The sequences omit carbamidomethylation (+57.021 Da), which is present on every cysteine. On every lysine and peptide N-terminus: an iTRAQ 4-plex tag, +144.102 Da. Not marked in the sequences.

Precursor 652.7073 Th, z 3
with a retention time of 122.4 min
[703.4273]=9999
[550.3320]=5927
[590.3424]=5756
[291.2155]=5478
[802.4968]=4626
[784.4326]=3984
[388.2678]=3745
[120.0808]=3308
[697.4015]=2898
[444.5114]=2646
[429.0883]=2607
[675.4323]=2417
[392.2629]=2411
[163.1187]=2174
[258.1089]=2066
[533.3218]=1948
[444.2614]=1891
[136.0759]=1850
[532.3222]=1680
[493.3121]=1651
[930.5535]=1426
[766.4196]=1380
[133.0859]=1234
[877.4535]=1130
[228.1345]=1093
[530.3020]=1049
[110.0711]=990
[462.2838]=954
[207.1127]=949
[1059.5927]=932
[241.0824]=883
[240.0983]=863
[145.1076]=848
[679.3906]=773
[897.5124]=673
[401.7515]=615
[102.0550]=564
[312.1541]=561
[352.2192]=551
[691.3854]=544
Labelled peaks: 291.22 is y1, 392.26 is y2, 493.31 is y3, 550.33 is y4, 697.40 is y5, 784.43 is y6, 897.51 is y7, 462.28 is b3, 533.32 is b4, 590.34 is b5, 703.43 is b6, 802.50 is b7, 930.55 is b8, 1059.59 is b9, 532.32 is y4-H2O, 679.39 is y5-H2O, 766.42 is y6-H2O, 675.43 is a6, 228.13 is internal VQ, 240.10 is internal QE-H2O, 258.11 is internal QE, 102.06 is imm E, 120.08 is imm F
Proposed peptides:
1. LGFAGLVQEISFGTTK	0.99
Modifications: only the fixed ones
Mass error: +1.5 ppm
Matched intensity: 72%
Bond coverage: 13 of 15
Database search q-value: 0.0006
Measured neutral mass: 1955.100 Da
Residues the ladder does not order: L1-F3

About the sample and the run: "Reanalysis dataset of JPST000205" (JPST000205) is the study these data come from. Organism(s): Homo sapiens. Sample conditions: strain: HCT116; material: cells; health: colorectal cancer; itraq mix: metastatic clone (116, 117) vs non-metastatic parent clone (114, 115). Digested with trypsin. The instrument used was LTQ Orbitrap Velos.